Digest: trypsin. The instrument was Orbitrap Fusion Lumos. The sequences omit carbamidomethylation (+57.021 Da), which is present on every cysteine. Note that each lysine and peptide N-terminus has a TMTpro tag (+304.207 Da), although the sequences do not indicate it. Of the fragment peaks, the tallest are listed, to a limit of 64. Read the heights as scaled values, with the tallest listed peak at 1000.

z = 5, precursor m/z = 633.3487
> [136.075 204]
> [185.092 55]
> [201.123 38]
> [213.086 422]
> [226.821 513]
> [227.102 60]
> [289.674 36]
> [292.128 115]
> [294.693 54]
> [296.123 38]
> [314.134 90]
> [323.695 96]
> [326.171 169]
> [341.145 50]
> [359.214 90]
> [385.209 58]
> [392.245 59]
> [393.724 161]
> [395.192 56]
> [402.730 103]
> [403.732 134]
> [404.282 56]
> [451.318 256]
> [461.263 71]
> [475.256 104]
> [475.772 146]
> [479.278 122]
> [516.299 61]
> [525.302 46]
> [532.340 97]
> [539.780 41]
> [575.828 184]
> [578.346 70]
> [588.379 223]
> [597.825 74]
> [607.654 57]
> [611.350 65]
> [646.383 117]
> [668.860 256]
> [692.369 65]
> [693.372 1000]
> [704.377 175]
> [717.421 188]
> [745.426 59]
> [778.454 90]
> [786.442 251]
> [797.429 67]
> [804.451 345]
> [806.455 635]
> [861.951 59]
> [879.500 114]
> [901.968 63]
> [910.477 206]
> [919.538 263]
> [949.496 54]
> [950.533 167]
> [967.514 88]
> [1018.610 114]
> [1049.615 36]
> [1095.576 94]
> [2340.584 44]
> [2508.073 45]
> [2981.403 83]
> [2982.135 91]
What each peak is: y1+ +K = 451.318; y2+ +H = 588.379; y2++ = 294.693; y3+ +W(kyn) = 778.454; y4+ +T = 879.500; y5+ +A = 950.533; y5++ = 475.772; y6+ +V = 1049.615; y6++ = 525.302; y7++ +T = 575.828; y8++ +A = 611.350; y9++ +D = 668.860; y10++ +A = 704.377; y12++ +SV = 797.429; y13++ +E = 861.951; y14++ +P = 910.477; b1+ +S = 392.245; b2+ +S = 479.278; b3+ +V = 578.346; b4+ +D = 693.372; b5+ +I = 806.455; b6+ +L = 919.538; b7+ +V = 1018.610; y6-H2O++ = 516.299; y14-NH3++ = 901.968; b2-H2O+ = 461.263; PD-CO internal = 185.092; TV internal = 201.123; PD internal = 213.086; PE internal = 227.102; TW(kyn) internal = 292.128; PES-H2O internal = 296.123; PES internal = 314.134; PDL internal = 326.171
ID: SSVDILVPDLPESVADATVATW(kyn)HK (confidence 90%)
Monoisotopic mass: 3161.7105 Da
Bonds covered: 20 of 23
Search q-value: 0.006
Residues whose order the peaks leave open: P8-L10, S13-V14